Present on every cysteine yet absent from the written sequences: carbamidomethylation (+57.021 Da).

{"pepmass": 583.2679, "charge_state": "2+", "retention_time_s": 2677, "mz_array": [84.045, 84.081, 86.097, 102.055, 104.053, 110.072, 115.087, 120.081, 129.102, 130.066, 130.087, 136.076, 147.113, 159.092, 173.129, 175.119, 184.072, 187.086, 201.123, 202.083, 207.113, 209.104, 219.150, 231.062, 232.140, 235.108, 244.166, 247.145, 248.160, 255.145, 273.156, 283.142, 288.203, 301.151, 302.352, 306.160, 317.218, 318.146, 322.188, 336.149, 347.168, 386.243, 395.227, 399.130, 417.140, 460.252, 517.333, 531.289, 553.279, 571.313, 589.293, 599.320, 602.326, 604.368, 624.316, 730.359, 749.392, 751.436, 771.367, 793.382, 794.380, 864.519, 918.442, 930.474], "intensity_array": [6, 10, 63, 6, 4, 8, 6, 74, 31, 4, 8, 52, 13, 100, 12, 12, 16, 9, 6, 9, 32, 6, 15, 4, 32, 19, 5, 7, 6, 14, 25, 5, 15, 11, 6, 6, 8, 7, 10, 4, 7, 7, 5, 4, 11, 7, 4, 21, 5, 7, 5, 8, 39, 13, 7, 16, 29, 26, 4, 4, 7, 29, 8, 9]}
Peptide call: DDWFAAIDGR - very strong
Formula: C52H72N14O17; Theoretical neutral mass: 1164.5200 Da; Precursor error: +1.1 ppm; Share of listed intensity explained: 43%; Bond coverage: 8 of 9; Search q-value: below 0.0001; Source protein: Chromosome segregation protein SMC/ coiled-coil protein (QR46_4594, A0A132NMY2); Protein positions: 6-15; Protein's organism: Giardia duodenalis; Residues whose order the peaks leave open: none
Annotated peaks: 86.10 (L/I immonium) | 120.08 (F immonium) | 159.09 (W immonium) | 175.12 (y(1)+) | 231.06 (b(2)+) | 232.14 (y(2)+) | 347.17 (y(3)+) | 399.13 (b(3)-H2O+) | 417.14 (b(3)+) | 460.25 (y(4)+) | 531.29 (y(5)+) | 602.33 (y(6)+) | 749.39 (y(7)+) | 918.44 (y(8)-NH3+)
Further peaks fit a co-eluting peptide: GSGVLFSSLGLK, 2+, precursor 582.84. Ions: 147.11 (y(1)+) | 202.08 (b(3)+) | 301.15 (b(4)+) | 317.22 (y(3)+) | 517.33 (y(5)+) | 604.37 (y(6)+) | 751.44 (y(7)+) | 864.52 (y(8)+)

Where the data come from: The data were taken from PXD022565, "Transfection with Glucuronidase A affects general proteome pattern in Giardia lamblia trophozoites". The sample was prepared from Giardia duodenalis assemblage B. The protease used was trypsin. The instrument was Q Exactive HF, and the fragmentation method was HCD.